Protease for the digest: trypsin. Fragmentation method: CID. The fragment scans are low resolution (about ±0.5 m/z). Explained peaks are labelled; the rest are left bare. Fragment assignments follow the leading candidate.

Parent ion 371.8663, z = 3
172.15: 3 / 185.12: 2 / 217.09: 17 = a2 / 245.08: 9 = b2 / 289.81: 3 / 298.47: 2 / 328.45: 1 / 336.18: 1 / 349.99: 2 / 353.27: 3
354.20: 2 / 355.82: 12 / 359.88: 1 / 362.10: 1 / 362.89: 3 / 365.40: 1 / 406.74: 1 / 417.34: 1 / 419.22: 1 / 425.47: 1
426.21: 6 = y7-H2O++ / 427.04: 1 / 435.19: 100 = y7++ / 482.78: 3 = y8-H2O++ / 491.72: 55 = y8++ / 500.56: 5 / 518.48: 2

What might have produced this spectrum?
MLGTDQFK(+8)R(+10) (confidence 99%)

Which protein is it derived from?
Peptidyl-tRNA hydrolase (pth, A6QEF5), residues 120 to 128.

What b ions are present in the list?
b2.

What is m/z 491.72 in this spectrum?
Peak at m/z 491.72, assigned y8++: the last 8 residues (LGTDQFKR), charge 2+.